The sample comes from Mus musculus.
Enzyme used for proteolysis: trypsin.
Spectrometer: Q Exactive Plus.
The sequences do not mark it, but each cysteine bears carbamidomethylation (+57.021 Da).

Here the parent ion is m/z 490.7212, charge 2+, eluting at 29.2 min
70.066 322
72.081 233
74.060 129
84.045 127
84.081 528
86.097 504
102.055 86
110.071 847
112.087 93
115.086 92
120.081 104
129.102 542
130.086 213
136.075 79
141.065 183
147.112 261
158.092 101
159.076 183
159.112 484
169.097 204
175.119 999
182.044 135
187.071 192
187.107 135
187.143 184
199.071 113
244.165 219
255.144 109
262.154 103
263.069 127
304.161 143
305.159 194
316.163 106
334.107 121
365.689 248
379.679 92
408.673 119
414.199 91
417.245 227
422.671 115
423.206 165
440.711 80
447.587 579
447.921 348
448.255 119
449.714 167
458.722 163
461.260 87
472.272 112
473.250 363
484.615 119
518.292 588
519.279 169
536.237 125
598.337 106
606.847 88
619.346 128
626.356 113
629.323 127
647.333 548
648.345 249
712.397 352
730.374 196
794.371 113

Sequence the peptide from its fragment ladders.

The precursor ion at m/z 490.7212 carries charge 2+, so its neutral mass is 979.428 Da.

Stepping through the y ions from the C-terminus, beginning from water plus a proton (19.018):
y1 175.119: +156.101 = R
y2 304.161: +129.042 = maybe E
y3 417.245: +113.084 = L/I
y4 518.292: +101.047 = T
y5 647.333: +129.041 = E
y6 794.371: +147.038 = M(+15.99)
Remainder from the last y ion to MH+: 186.06 = a mass that would fit W, or A + D, or E + G

b ladder, read from the N-terminal end, beginning with a proton (1.007):
b 187.071: +186.064 = a mass that would fit W, or A + D, or E + G
b 334.107: +147.036 = M(+15.99)

Sequence with mass gaps: [186.064 Da]M[Oxidation]ETL[129.042 Da]R. L stands for leucine or isoleucine, which have the same mass.

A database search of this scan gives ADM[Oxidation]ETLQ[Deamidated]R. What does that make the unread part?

186.064: AD, 186.064 by calculation
129.042: Q[Deamidated], 129.043 by calculation
Total: 979.428 Da calculated, 979.428 Da from the precursor.

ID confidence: 0.99
Fragment assignments: [(175.12, "y1"), (518.29, "y4"), (647.33, "y5"), (86.10, "imm(L/I)"), (417.25, "y3"), (730.37, "y6-CH4SO"), (187.07, "b2"), (159.08, "a2"), (458.72, "prec-CH4SO 2+"), (304.16, "y2"), (74.06, "imm(T)"), (84.05, "imm(E-H2O)"), (629.32, "y5-H2O"), (334.11, "b3"), (794.37, "y6"), (158.09, "y1-NH3"), (112.09, "imm(R-NH3)"), (102.06, "imm(E)")]